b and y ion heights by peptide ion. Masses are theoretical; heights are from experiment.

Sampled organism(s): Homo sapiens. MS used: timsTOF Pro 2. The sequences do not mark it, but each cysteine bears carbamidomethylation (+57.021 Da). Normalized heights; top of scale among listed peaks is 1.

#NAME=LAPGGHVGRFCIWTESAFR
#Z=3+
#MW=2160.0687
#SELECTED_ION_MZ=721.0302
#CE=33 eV
|M/Z|RelativeIntensity|assignment|
|:-:|:-:|:-:|
|448.717|0.84|y7^2+|
|480.257|0.43|y4|
|505.259|0.16|y8^2+|
|533.283|0.54|b6|
|576.790|0.41|b11^2+|
|585.274|0.94|y9^2+|
|609.299|0.40|y5|
|632.352|0.15|b7|
|633.332|0.54|b12^2+|
|710.347|0.72|y6|
|736.859|1.00|y11^2+|
|765.370|0.88|y12^2+|
|814.904|0.43|y13^2+|
|883.433|0.59|y14^2+|
|896.426|0.44|y7|
|911.944|0.35|y15^2+|
|940.455|0.81|y16^2+|
|988.981|0.85|y17^2+|
|1009.510|0.16|y8|
|1024.500|0.35|y18^2+|

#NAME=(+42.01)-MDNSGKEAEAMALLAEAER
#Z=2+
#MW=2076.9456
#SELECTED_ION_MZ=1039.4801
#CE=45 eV
|M/Z|RelativeIntensity|assignment|
|:-:|:-:|:-:|
|375.199|0.70|y3|
|490.160|0.27|b4|
|547.182|0.42|b5|
|575.278|1.00|y5|
|688.362|0.96|y6|
|801.446|0.51|y7|
|804.319|0.29|b7|
|872.484|0.29|y8|
|1074.561|0.26|y10|
|1075.436|0.14|b10|
|1203.604|0.40|y11|
|1403.683|0.27|y13|

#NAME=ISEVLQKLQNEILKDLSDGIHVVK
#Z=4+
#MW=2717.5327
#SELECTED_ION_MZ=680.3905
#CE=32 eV
|M/Z|RelativeIntensity|assignment|
|:-:|:-:|:-:|
|326.711|0.68|y6^2+|
|330.166|0.70|b3|
|429.234|0.92|b4|
|482.309|0.93|y4|
|542.318|0.85|b5|
|605.843|0.35|y11^2+|
|783.448|0.42|y14^2+|
|840.470|0.58|y15^2+|
|961.041|1.00|y17^2+|
|1025.089|0.38|y18^2+|
|1082.584|0.53|y10|
|1089.118|0.18|y19^2+|